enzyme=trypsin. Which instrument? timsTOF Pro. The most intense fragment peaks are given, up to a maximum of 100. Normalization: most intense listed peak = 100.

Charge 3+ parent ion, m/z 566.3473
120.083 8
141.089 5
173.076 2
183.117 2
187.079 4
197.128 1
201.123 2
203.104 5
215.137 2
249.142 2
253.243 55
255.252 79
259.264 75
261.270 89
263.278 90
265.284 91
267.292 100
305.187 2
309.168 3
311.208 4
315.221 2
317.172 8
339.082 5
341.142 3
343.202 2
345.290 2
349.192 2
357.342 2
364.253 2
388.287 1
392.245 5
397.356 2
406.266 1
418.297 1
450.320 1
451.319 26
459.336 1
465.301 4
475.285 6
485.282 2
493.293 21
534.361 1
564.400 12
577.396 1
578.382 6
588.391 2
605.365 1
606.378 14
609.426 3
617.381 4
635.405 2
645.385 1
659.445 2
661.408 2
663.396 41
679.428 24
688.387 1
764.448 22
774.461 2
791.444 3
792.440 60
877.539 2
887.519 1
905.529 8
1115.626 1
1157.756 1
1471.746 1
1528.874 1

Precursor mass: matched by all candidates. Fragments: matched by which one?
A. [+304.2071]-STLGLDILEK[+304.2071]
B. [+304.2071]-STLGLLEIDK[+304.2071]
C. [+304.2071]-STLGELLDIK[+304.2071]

(C)

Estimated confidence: high
Explained peaks:
m/z 364.253: a1
m/z 392.245: b1
m/z 451.319: y1
m/z 465.301: a2
m/z 475.285: b2-H2O
m/z 493.293: b2
m/z 564.400: y2
m/z 578.382: a3
m/z 606.378: b3
m/z 635.405: a4
m/z 645.385: b4-H2O
m/z 663.396: b4
m/z 679.428: y3
m/z 764.448: a5
m/z 792.440: b5
m/z 887.519: b6-H2O
m/z 905.529: b6
m/z 1115.626: b8-H2O